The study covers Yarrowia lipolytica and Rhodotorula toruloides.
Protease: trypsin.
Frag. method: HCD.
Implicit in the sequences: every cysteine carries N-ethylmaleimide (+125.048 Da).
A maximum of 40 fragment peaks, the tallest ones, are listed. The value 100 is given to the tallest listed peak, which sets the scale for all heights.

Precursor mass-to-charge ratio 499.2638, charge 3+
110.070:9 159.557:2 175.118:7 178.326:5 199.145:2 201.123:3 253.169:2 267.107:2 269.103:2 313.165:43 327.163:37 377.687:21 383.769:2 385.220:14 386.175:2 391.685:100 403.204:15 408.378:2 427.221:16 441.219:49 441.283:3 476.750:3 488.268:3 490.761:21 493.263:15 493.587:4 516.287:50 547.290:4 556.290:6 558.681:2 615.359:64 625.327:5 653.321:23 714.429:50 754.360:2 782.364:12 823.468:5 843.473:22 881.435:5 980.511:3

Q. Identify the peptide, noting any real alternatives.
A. LRDMHEVVLNNR [firm, 99%]

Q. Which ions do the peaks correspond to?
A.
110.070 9 imm. H
159.557 2 none
175.118 7 y1
178.326 5 none
199.145 2 internal VV
201.123 3 none
253.169 2 b2-NH3
267.107 2 none
269.103 2 none
313.165 43 none
327.163 37 b5^2
377.687 21 none
383.769 2 none
385.220 14 b3
386.175 2 y3-NH3
391.685 100 b6^2
403.204 15 y3
408.378 2 none
427.221 16 none
441.219 49 b7^2
441.283 3 none
476.750 3 none
488.268 3 none
490.761 21 b8^2
493.263 15 prec-H2O^3
493.587 4 prec-NH3^3
516.287 50 y4
547.290 4 b9^2
556.290 6 y9^2
558.681 2 none
615.359 64 y5
625.327 5 a5
653.321 23 b5
714.429 50 y6
754.360 2 none
782.364 12 b6
823.468 5 none
843.473 22 y7
881.435 5 b7
980.511 3 b8

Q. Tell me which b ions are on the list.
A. b3, b5, b6, b7, b8 and b9.